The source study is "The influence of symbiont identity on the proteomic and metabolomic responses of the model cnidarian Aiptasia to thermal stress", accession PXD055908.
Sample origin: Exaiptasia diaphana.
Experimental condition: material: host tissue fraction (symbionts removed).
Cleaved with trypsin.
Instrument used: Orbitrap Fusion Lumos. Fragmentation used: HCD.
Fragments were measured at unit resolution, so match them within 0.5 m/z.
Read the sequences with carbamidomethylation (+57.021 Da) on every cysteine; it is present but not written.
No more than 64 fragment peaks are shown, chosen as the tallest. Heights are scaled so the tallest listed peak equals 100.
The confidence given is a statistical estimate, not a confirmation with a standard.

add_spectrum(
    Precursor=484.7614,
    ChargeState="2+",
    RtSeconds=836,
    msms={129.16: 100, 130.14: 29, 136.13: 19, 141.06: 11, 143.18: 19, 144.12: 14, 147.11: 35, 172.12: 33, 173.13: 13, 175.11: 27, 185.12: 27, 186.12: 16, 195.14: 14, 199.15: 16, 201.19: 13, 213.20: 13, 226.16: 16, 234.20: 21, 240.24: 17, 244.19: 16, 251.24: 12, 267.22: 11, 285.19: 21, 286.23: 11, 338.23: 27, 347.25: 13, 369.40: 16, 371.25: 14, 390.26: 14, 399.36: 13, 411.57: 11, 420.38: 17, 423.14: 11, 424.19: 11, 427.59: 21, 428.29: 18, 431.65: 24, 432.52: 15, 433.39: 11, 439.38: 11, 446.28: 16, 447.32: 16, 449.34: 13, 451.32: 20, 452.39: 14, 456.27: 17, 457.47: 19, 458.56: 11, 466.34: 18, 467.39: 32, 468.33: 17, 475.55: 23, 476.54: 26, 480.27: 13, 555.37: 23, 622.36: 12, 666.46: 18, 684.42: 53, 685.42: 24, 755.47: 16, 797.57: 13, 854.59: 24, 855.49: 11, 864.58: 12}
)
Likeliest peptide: NGLEAHISK
Chance of being right: 99%
Formula: C41H69N13O14 | Calculated mass: 967.5087 Da | Intensity explained: 37% | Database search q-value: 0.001 | Taxon: Exaiptasia diaphana | Neutral mass: 967.508 Da
Fragment matches: y1-H2O at 129.16, y1 at 147.11, b2 at 172.12, y2 at 234.20, b3-H2O at 267.22, b3 at 285.19, y3 at 347.25, y7++ at 399.36, y4-H2O at 466.34, y4-NH3 or b5-H2O at 467.39, y5 at 555.37, b6 at 622.36, y6 at 684.42, y6 iso1 at 685.42, y7 at 797.57, y8 at 854.59, y8 iso1 at 855.49